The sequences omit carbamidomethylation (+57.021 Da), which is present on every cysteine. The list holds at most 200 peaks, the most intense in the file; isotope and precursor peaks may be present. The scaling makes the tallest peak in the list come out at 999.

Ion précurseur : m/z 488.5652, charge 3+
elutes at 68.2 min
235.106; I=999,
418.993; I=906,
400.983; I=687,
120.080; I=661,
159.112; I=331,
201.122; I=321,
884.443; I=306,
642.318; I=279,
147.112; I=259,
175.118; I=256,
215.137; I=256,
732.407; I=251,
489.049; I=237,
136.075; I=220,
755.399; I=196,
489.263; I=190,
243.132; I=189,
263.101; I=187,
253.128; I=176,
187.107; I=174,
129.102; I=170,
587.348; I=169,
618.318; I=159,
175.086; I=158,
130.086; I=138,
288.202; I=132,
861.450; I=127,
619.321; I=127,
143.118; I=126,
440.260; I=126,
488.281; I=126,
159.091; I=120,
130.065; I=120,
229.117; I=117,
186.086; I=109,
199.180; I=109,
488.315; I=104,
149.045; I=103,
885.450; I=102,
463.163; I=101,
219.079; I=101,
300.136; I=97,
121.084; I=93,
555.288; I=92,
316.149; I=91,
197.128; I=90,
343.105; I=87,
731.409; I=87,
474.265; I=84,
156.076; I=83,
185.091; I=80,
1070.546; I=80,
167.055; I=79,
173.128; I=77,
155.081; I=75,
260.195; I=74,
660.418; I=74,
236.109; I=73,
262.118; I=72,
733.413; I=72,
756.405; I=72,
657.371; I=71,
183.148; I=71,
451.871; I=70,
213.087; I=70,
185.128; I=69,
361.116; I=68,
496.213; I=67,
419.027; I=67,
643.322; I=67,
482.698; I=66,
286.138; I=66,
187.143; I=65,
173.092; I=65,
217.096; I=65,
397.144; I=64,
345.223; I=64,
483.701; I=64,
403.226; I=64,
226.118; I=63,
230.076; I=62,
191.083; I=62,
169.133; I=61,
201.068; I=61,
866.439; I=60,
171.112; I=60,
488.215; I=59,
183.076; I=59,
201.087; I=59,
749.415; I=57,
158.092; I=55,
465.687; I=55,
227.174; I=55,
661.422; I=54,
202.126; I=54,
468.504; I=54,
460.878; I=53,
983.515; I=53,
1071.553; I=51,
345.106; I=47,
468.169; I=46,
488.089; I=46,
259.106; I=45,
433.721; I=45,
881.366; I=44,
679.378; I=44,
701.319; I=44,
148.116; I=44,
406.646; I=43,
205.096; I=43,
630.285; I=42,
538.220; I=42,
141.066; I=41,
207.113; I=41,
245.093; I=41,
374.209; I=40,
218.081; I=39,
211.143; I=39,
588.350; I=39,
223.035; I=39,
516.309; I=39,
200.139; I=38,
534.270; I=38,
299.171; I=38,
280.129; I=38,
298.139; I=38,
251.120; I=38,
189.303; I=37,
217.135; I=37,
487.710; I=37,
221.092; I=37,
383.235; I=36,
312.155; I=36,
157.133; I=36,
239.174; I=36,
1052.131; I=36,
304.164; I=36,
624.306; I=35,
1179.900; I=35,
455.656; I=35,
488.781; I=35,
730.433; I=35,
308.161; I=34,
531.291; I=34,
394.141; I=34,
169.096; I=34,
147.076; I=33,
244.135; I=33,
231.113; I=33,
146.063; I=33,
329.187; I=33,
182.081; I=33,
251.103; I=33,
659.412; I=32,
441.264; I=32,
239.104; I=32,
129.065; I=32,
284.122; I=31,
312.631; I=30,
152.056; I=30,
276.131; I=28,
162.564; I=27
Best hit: DFMSVELSDGHVK
Match confidence: firm
Formula: C63H98N16O22S | Share of listed intensity explained: 29% | Bond coverage: 10 of 12 | Protein's organism: Mus musculus | Residues whose order the peaks leave open: D1-F2, H11-V12
Matched peaks:
y1: 147.11
y3: 383.24
y4: 440.26
y5: 555.29
y6: 642.32
y7: 755.40
y8: 884.44
y9: 983.52
y10: 1070.55
b2: 263.10
b3: 394.14
y1-H2O: 129.10
y1-NH3: 130.09
y6-H2O: 624.31
y8-H2O: 866.44
y8-H2O 2+: 433.72
b2-H2O: 245.09
b4-H2O: 463.16
a2: 235.11
int. SVE-H2O: 298.14
int. SVE: 316.15
int. SDGH: 397.14
Imm-F: 120.08
Imm-F iso1: 121.08
y1 iso1: 148.12
a2 iso1: 236.11
y4 iso1: 441.26
y6 iso1: 643.32
y7 iso1: 756.41
y8 iso1: 885.45
y10 iso1: 1071.55

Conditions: The material is from Mus musculus. Sample details: strain: C57BL/6J; material: quadriceps muscle; extract: multiplexed kinase inhibitor bead enrichment. Digestion protease: trypsin. Peptides were fragmented with HCD and the spectra were recorded on Q Exactive HF.